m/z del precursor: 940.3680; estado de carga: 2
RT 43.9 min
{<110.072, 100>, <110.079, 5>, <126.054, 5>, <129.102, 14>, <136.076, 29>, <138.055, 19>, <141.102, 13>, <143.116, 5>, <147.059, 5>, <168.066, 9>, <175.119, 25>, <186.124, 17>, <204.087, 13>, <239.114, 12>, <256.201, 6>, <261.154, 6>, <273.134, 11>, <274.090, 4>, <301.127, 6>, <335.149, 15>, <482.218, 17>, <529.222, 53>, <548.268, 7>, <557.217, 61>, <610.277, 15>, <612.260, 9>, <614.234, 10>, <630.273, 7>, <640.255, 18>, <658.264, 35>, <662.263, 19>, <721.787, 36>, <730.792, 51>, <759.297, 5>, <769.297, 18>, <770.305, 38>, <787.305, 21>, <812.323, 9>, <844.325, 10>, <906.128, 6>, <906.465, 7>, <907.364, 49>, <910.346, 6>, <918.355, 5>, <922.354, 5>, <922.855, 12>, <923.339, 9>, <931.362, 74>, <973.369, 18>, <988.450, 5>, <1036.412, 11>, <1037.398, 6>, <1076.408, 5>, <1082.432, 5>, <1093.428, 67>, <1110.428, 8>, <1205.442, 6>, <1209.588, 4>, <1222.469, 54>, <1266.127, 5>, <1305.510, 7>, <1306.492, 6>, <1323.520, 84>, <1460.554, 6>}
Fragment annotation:
- y1 +R, 175.119
- y2 +C(cam), 335.149
- y3 +F, 482.218
- y4 +Q, 610.277
- y5 +C(cam), 770.305
- y6 +H, 907.364
- y7 +E, 1036.412
- y8 +G, 1093.428
- y9 +E, 1222.469
- y10 +T, 1323.520
- y10^2+, 662.263
- y11^2+ +H, 730.792
- y12^2+ +Y, 812.323
- b4, 557.217
- b5 +T, 658.264
- b6 +E, 787.305
- b7 +G, 844.325
- b8 +E, 973.369
- b9 +H, 1110.428
- y8-17, 1076.408
- y9-17, 1205.442
- y10-18, 1305.510
- y10-17, 1306.492
- y11-18^2+, 721.787
- b5-18, 640.255
- b6-18, 769.297
- a4, 529.222
- a5, 630.273
- a9, 1082.432
- p-18^2+, 931.362
- int. HT, 239.114
- int. YH-28, 273.134
- int. YH, 301.127
- Imm-H, 110.072
- Imm-Y, 136.076
Best candidate: C(pyrocam)LYHTEGEHC(cam)QFC(cam)R - 75%
Neutral mass: 1878.721 Da

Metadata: The analysed material came from Homo sapiens. The study asks which proteins glioblastoma cells secrete under hypoxia in a PERK-dependent way. Conditioned serum-free media from LN308 cells were collected after 72 h under hypoxia or normoxia, with or without the PERK inhibitor GSK2606414, and analysed by label-free shotgun proteomics. Proteins were digested with trypsin. The peptide ions were fragmented by HCD; the mass spectrometer was Q Exactive.